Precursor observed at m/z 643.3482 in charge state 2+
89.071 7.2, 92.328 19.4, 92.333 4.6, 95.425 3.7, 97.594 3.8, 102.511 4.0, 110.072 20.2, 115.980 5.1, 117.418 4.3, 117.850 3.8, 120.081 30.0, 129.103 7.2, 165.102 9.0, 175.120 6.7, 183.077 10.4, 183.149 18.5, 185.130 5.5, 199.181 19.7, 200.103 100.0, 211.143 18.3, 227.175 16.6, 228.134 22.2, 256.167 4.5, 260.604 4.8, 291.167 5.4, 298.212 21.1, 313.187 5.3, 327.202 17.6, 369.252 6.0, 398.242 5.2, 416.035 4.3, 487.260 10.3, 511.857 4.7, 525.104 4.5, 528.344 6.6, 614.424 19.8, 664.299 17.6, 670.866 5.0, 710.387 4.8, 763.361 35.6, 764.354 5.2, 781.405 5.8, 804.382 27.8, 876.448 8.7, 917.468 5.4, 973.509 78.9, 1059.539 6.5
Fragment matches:
  175.12 y1 +R
  664.30 y7
  763.36 y8 +V
  876.45 y9 +I
  973.51 y10 +P
  487.26 y10(2+)
  200.10 b2 +AQ
  313.19 b3 +I
  183.08 b2-NH3
  183.15 int. IP-CO
  211.14 int. IP
Candidate peptides:
  AQIPIVGSNGSSR (0.99)
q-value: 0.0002
Source protein: Sodium- and chloride-dependent glycine transporter 1 (Slc6a9, P28571)
Neutral mass: 1284.682 Da
Stretches of unproven order: A1-Q2, G7-S12

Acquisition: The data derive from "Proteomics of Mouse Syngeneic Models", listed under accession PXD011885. The analysed material came from Mus musculus. Enzymatic digestion was performed using trypsin. The fragmentation method was HCD, and the measurements were made on Q Exactive.